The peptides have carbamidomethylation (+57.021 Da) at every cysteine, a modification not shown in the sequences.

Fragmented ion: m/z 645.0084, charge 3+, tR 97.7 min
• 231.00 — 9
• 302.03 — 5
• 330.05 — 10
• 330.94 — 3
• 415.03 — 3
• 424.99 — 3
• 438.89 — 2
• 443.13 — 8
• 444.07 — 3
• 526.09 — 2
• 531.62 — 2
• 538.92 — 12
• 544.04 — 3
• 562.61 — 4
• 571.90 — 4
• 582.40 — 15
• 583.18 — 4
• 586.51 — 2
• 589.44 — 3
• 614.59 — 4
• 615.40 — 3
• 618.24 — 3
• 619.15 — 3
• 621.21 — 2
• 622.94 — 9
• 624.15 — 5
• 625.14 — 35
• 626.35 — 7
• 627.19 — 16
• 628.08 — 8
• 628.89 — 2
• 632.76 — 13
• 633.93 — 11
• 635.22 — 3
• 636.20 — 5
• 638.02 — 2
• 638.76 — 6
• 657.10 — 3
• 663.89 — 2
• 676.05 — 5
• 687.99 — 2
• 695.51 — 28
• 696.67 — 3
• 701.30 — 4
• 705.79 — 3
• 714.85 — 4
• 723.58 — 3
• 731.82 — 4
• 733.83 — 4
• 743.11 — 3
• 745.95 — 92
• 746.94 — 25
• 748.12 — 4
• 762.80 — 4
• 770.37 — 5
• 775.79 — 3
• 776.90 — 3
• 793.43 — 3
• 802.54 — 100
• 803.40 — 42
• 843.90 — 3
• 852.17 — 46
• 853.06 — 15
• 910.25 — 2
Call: N(deam)DVLTLLSSINKDWWK
Reliability: 98%
Runners-up: none in contention
Formula: C89H137N21O27
Error: +2.1 ppm
Matched intensity: 52%
Bonds covered: 7 of 15
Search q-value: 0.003
Precursor neutral mass: 1932.003 Da
What each peak is:
- 802.54: y13++
- 745.95: y12++
- 852.17: y14++
- 695.51: y11++
- 582.40: y9++
- 538.92: y8++
- 330.05: b3
- 231.00: b2
- 443.13: b4
- 638.76: y10++
- 302.03: a3
- 770.37: b7
- 444.07: b4 13C

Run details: Protease for the digest: trypsin. Method used for fragmentation: CID. Fragment masses are of low resolution, good to about 0.5 m/z.